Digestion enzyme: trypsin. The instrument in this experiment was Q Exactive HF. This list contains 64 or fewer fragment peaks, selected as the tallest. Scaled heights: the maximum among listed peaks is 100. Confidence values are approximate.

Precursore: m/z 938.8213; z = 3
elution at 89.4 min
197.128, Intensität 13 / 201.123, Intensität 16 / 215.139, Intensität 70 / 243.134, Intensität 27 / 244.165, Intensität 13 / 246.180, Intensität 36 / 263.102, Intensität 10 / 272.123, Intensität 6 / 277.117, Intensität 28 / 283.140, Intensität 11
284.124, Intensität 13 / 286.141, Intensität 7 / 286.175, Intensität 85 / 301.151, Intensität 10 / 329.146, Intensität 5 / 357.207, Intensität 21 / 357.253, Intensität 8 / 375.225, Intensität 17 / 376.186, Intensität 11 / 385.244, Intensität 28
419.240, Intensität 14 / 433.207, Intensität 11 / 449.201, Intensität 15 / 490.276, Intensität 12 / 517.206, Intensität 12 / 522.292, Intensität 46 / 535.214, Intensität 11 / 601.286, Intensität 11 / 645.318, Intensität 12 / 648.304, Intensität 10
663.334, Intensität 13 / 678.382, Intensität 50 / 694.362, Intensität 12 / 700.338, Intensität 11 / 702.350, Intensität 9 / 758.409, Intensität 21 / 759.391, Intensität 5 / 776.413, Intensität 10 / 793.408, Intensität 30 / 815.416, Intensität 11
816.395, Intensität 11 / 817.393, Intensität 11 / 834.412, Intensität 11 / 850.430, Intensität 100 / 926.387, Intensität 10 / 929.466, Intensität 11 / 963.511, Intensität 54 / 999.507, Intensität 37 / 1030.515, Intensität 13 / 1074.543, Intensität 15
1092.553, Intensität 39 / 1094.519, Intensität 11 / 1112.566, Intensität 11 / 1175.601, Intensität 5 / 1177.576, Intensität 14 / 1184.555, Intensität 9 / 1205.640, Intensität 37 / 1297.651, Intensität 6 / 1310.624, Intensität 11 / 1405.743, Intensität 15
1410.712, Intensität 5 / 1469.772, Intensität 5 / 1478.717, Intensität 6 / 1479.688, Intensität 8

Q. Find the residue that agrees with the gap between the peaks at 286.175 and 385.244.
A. A residue mass of 99.068, that of valine (V), matches the observed gap of 99.069.

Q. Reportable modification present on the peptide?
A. The answer is no.

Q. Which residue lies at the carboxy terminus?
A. Lysine (K)

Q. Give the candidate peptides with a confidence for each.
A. TIAVYDLGGGTFDVSILEIGDGVFEVK
Certainty: 99%

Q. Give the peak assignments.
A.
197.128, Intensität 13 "b2-18" / 201.123, Intensität 16 "internal-SI" / 215.139, Intensität 70 "b2" / 243.134, Intensität 27 "internal-LE" / 244.165, Intensität 13 "?" / 246.180, Intensität 36 "y2" / 263.102, Intensität 10 "internal-FD" / 272.123, Intensität 6 "internal-DGV" / 277.117, Intensität 28 "internal-FE" / 283.140, Intensität 11 "?"
284.124, Intensität 13 "?" / 286.141, Intensität 7 "internal-DLG" / 286.175, Intensität 85 "b3" / 301.151, Intensität 10 "?" / 329.146, Intensität 5 "internal-GDGV" / 357.207, Intensität 21 "?" / 357.253, Intensität 8 "?" / 375.225, Intensität 17 "y3" / 376.186, Intensität 11 "internal-VFE" / 385.244, Intensität 28 "b4"
419.240, Intensität 14 "?" / 433.207, Intensität 11 "internal-GVFE" / 449.201, Intensität 15 "internal-AVYD" / 490.276, Intensität 12 "?" / 517.206, Intensität 12 "?" / 522.292, Intensität 46 "y4" / 535.214, Intensität 11 "?" / 601.286, Intensität 11 "?" / 645.318, Intensität 12 "b6-18" / 648.304, Intensität 10 "?"
663.334, Intensität 13 "b6" / 678.382, Intensität 50 "y6" / 694.362, Intensität 12 "?" / 700.338, Intensität 11 "?" / 702.350, Intensität 9 "?" / 758.409, Intensität 21 "b7-18" / 759.391, Intensität 5 "?" / 776.413, Intensität 10 "b7" / 793.408, Intensität 30 "y7" / 815.416, Intensität 11 "?"
816.395, Intensität 11 "?" / 817.393, Intensität 11 "?" / 834.412, Intensität 11 "?" / 850.430, Intensität 100 "y8" / 926.387, Intensität 10 "?" / 929.466, Intensität 11 "b10-18" / 963.511, Intensität 54 "y9" / 999.507, Intensität 37 "?" / 1030.515, Intensität 13 "b11-18" / 1074.543, Intensität 15 "y10-18"
1092.553, Intensität 39 "y10" / 1094.519, Intensität 11 "?" / 1112.566, Intensität 11 "?" / 1175.601, Intensität 5 "?" / 1177.576, Intensität 14 "b12-18" / 1184.555, Intensität 9 "?" / 1205.640, Intensität 37 "y11" / 1297.651, Intensität 6 "?" / 1310.624, Intensität 11 "b13" / 1405.743, Intensität 15 "?"
1410.712, Intensität 5 "?" / 1469.772, Intensität 5 "?" / 1478.717, Intensität 6 "b15-18" / 1479.688, Intensität 8 "?"